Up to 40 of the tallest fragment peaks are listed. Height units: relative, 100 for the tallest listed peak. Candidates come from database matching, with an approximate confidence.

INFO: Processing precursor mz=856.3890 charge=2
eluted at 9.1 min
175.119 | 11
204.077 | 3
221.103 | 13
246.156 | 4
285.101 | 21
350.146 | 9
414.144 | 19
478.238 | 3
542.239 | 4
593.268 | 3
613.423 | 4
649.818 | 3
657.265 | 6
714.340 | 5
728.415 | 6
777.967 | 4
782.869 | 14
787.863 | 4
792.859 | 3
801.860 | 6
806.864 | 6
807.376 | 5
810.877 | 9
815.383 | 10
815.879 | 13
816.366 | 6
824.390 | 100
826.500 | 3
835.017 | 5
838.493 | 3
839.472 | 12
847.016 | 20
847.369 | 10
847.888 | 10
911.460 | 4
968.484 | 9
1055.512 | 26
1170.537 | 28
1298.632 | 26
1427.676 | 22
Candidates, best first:
* M(ox)HEKDSGSSSYQIAR [confident]
Modified residues: oxidation on M1
Molecular formula: C69H110N22O27S
Calculated monoisotopic mass: 1710.7631 Da
Precursor error: +0.2 ppm
Bonds covered: 9 of 14
From protein: Small ribosomal subunit protein uS15 (rpsO, B2UNB0)
Location: 12-26
Neutral mass: 1710.763 Da
Order taken from the database: S8-I13
Peak assignments: 175.119 [y1 +R]; 246.156 [y2 +A]; 911.460 [y8]; 968.484 [y9 +G]; 1055.512 [y10 +S]; 1170.537 [y11 +D]; 1298.632 [y12 +K]; 649.818 [y12++]; 1427.676 [y13 +E]; 714.340 [y13++]; 782.869 [y14++ +H]; 285.101 [b2 +M(ox)H]; 414.144 [b3 +E]; 542.239 [b4 +K]; 657.265 [b5 +D]; 221.103 [b2-CH4SO]; 350.146 [b3-CH4SO]; 478.238 [b4-CH4SO]; 593.268 [b5-CH4SO]; 824.390 [prec-CH4SO++]

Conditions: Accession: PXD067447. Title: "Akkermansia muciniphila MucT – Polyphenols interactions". Organism of origin: Akkermansia muciniphila ATCC BAA-835. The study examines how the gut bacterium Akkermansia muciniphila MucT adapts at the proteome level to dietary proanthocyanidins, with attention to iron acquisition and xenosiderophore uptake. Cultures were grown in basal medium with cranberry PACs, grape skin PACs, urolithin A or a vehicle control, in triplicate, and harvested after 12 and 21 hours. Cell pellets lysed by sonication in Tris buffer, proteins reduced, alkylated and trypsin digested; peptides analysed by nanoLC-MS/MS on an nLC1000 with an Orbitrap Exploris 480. Recorded for this sample: strain: MucT (ATCC BAA-835); material: cells; medium: basal medium; treatment: vehicle control; time: 21 h. The protease used was trypsin. The fragmentation method was HCD, and the measurements were made on Orbitrap Exploris 480.